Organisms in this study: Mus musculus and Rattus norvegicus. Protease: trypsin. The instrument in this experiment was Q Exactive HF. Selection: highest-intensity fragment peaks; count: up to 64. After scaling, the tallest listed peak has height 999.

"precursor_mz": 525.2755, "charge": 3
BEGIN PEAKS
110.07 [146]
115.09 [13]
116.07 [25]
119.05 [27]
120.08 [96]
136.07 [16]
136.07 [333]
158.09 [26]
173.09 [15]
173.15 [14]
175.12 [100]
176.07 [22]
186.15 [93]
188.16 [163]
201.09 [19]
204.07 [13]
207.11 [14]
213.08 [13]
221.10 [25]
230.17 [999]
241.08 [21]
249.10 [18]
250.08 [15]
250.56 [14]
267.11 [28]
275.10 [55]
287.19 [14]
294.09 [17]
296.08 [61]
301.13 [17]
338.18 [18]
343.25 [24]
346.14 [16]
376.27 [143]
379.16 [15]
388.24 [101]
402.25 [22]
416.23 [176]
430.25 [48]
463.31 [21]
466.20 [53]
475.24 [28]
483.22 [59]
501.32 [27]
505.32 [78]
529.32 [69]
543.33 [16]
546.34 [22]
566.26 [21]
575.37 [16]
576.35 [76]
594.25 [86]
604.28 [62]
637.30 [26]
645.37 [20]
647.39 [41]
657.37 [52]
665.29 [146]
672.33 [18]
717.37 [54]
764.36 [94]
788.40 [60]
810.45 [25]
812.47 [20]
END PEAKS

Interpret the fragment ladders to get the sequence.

At charge 3+, a precursor m/z of 525.2755 gives a neutral mass of 1572.805 Da.

Reading the y ions from the C-terminus, with water plus a proton (19.018) as the start:
y1 376.27: +357.25 = K(+229.16)
y2 505.32: +129.05 = E
y3 576.35: +71.03 = A
y4 647.39: +71.04 = A
y5 810.45: +163.06 = Y
From the final y ion to the full peptide (MH+): 763.36 = a gap, left open

Beginning at a proton (1.007), read the b ions from the N-terminus:
b1 379.16: +378.15 = C(+45.99) with the terminal +229.16
b2 466.20: +87.04 = S
b3 594.25: +128.05 = Q
b4 665.29: +71.04 = A
b5 764.36: +99.07 = V

The match is [TMT6plex]-C[Methylthio]SQAVYAAEK[TMT6plex] (calculated mass 1572.805 Da).

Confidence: almost certain
Ion assignments: 230.17: intact tag; 136.07: imm. Y; 665.29: b4; 376.27: y1; 764.36: b5; 594.25: b3; 505.32: y2; 576.35: y3; 466.20: b2; 647.39: y4; 637.30: a4; 810.45: y5; 566.26: a3; 379.16: b1